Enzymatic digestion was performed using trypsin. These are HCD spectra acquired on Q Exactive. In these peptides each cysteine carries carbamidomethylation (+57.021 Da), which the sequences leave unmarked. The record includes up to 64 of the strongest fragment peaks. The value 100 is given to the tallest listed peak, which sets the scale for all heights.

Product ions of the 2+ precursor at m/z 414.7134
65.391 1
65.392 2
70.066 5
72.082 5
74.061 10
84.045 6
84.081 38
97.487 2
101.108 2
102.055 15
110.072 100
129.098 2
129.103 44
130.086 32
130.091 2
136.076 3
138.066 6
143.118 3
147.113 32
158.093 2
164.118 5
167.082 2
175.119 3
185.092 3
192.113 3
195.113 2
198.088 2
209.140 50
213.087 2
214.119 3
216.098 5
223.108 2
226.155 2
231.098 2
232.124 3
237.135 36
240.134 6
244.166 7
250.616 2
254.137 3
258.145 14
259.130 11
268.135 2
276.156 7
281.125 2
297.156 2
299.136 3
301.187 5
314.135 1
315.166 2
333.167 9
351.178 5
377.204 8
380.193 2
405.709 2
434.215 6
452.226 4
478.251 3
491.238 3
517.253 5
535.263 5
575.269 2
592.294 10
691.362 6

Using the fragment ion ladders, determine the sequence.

The precursor, m/z 414.7134 with charge state 2+, has neutral mass 827.412 Da.

The y ions, taken from the C-terminus, build up from water plus a proton (19.018):
y1 147.113: +128.095 = K
y2 276.156: +129.043 = E
y3 377.204: +101.048 = T
y4 478.251: +101.047 = T
y5 592.294: +114.043 = N
y6 691.362: +99.068 = V
Gap between the last y ion and the whole peptide (MH+): 137.06 = H

b-ion series, N-terminus onward, starting at 1.007 (a proton):
b2 237.135: +236.128 = a gap that may be H + V (this step gives no order)
b3 351.178: +114.043 = N
b4 452.226: +101.048 = T
Mass difference, last b ion to MH+ minus H2O: 358.18 = a stretch of undetermined residues

The matched peptide is HVNTTEK, calculated mass 827.414 Da.

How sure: 0.99
Assignments:
147.113  y1 +K
276.156  y2 +E
377.204  y3 +T
478.251  y4 +T
592.294  y5 +N
691.362  y6 +V
237.135  b2 +HV
351.178  b3 +N
452.226  b4 +T
129.103  y1-H2O
130.086  y1-NH3
258.145  y2-H2O
259.130  y2-NH3
575.269  y5-NH3
333.167  b3-H2O
434.215  b4-H2O
535.263  b5-H2O
268.135  b5-H2O(2+)
209.140  a2
405.709  parent-H2O(2+)
198.088  internal-NT-H2O
213.087  internal-TE-H2O
214.119  internal-VN
216.098  internal-NT
231.098  internal-TE
297.156  internal-VNT-H2O
315.166  internal-VNT
72.082  Imm-V
74.061  Imm-T
84.045  Imm-E-H2O
84.081  Imm-K-NH3
101.108  Imm-K
102.055  Imm-E
110.072  Imm-H